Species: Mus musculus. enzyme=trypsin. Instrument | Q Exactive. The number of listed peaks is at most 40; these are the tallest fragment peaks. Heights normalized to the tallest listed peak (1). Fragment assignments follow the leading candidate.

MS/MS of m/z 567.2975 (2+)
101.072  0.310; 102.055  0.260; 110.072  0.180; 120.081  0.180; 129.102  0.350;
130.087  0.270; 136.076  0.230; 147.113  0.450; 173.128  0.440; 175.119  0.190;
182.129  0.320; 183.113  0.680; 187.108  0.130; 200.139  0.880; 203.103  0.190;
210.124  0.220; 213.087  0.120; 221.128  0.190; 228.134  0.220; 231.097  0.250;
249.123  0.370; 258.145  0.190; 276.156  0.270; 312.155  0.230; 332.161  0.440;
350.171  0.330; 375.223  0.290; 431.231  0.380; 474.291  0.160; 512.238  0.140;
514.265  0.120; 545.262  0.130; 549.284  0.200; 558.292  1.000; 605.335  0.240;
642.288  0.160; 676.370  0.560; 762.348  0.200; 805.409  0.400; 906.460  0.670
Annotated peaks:
101.072  a1
102.055  immonium E
129.102  y1-H2O
130.087  y1-NH3
147.113  y1
200.139  a2
203.103  TE-CO internal
210.124  b2-H2O
213.087  TE-H2O internal
228.134  b2
231.097  TE internal
258.145  y2-H2O
276.156  y2
312.155  b3-NH3
375.223  y3
474.291  y4
512.238  b5-NH3
558.292  precursor-H2O++
605.335  y5
642.288  b6-H2O
676.370  y6
805.409  y7
906.460  y8
Best candidate: QVTEAMVVEK
Reliability: 0.99
Could also be: none
Calculated mass: 1132.5798 Da | Matched intensity: 62% | Protein's organism: Mus musculus | Precursor neutral mass: 1132.580 Da | Residues whose order the peaks leave open: Q1-V2